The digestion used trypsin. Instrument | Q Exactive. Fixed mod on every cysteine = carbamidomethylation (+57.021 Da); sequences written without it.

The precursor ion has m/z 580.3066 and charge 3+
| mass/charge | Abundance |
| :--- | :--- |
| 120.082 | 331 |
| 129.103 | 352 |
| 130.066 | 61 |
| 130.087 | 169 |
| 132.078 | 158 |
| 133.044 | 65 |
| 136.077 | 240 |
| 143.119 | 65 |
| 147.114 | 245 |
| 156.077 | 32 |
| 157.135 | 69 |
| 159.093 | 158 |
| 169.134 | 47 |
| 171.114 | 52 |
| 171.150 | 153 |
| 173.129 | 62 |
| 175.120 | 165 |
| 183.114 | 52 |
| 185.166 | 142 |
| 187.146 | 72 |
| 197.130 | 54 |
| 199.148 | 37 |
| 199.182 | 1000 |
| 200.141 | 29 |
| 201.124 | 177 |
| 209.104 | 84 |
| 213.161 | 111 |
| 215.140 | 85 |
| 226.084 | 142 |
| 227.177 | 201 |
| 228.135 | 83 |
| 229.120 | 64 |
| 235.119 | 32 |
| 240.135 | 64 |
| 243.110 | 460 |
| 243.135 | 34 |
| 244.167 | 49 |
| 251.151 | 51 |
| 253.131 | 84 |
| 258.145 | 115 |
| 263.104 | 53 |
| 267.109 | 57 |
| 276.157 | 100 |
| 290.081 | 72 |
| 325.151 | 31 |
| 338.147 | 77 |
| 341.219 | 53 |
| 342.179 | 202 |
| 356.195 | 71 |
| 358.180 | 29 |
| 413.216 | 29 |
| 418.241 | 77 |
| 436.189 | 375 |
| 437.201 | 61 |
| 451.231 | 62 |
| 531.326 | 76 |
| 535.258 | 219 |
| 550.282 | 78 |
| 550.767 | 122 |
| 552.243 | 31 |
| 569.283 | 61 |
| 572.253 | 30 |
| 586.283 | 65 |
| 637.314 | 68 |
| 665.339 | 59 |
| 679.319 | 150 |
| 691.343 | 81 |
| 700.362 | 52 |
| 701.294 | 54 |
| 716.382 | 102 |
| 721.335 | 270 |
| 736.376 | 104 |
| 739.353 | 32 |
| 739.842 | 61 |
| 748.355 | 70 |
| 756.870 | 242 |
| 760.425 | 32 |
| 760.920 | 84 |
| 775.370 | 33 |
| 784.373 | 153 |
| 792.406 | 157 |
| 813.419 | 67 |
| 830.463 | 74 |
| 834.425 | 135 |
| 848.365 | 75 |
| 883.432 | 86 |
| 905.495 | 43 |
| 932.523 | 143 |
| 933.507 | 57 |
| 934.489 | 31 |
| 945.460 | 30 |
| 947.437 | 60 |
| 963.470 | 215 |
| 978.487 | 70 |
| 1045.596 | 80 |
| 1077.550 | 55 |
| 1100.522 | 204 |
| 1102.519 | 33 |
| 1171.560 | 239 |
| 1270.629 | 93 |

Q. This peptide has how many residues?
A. Residues: 14.

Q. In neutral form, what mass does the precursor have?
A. 1737.898 Da [(m/z − 1.00728) × 3].

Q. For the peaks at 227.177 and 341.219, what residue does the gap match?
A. A residue mass of 114.043, that of asparagine (N), matches the observed gap of 114.042.

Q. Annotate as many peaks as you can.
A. 129.103 y1-H2O, 130.066 y2-NH3 2+, 130.087 y1-NH3, 133.044 immonium C(cam), 143.119 int. VA-CO, 147.114 y1, 159.093 immonium W, 171.114 int. VA, 199.182 a2, 200.141 int. IN-CO, 209.104 int. AH, 215.140 int. EI-CO, 227.177 b2, 228.135 int. IN, 243.110 int. NQ, 243.135 int. EI, 258.145 y2-H2O, 267.109 int. HE, 276.157 y2, 290.081 int. CE, 338.147 int. AHE, 341.219 b3, 342.179 int. NQV, 356.195 int. INQ, 413.216 int. NQVA, 436.189 y3, 451.231 int. AHEI, 535.258 y4, 550.767 y8 2+, 586.283 y9 2+, 691.343 y11-NH3 2+, 721.335 y5, 748.355 y12-NH3 2+, 756.870 y12 2+, 813.419 y13 2+, 834.425 y6, 905.495 b8, 945.460 y7-H2O, 963.470 y7, 1100.522 y8, 1171.560 y9, 1270.629 y10

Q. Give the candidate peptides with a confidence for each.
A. LINQVAHEIWVCEK
Confidence: 99%

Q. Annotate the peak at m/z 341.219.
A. Ion b3 is the peak at m/z 341.219: the first 3 residues (LIN), charge 1+.

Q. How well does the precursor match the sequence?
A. Error +6.2 ppm vs. calculated m/z 580.3030.

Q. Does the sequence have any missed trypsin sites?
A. Zero missed sites.

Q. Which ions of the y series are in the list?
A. y1, y2, y3, y4, y5, y6, y7, y8, y9, y10, y12 and y13.